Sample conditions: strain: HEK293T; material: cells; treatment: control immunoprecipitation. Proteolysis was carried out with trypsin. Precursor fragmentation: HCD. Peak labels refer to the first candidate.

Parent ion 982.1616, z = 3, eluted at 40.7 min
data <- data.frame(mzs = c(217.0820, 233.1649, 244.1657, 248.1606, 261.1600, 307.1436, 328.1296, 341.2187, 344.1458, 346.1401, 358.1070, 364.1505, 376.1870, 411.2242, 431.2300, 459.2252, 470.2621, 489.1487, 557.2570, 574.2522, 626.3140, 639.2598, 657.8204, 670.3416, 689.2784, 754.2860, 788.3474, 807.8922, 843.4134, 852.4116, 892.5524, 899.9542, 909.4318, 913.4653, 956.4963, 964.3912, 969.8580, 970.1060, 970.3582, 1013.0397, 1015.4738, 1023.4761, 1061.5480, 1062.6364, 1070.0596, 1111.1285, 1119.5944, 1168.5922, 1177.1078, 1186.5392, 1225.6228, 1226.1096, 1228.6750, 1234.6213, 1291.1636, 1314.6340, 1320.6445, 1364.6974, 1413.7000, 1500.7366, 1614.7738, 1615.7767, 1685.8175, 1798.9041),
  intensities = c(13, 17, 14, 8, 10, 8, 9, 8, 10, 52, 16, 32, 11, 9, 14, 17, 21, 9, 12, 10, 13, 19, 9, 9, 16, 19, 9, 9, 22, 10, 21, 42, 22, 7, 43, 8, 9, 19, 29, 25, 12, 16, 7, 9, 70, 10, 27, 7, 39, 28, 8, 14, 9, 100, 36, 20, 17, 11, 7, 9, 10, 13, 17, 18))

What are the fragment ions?
248.1606,y2
411.2242,y3
626.3140,y5
852.4116,y7
909.4318,y8
1023.4761,y9
1186.5392,y10
1314.6340,y11
657.8204,y11(2+)
1413.7000,y12
1500.7366,y13
1614.7738,y14
807.8922,y14(2+)
1685.8175,y15
843.4134,y15(2+)
1798.9041,y16
899.9542,y16(2+)
956.4963,y17(2+)
1013.0397,y18(2+)
1070.0596,y19(2+)
1119.5944,y20(2+)
1177.1078,y21(2+)
1234.6213,y22(2+)
1291.1636,y23(2+)
1364.6974,y24(2+)
217.0820,b2
364.1505,b3
1061.5480,y19-NH3(2+)
1168.5922,y21-NH3(2+)
1225.6228,y22-H2O(2+)
1226.1096,y22-NH3(2+)
346.1401,b3-H2O
459.2252,b4-H2O
574.2522,b5-H2O
689.2784,b6-H2O
788.3474,b7-H2O
1015.4738,b9-H2O
233.1649,internal FL-CO
261.1600,internal FL
341.2187,internal NLI
344.1458,internal LDD
376.1870,internal FLD
1615.7767,y14 M+1

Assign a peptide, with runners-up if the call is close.
ESFLDDVNLILANSVKYNGPESQYTK 99%

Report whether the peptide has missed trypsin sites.
Yes, 1: after K16.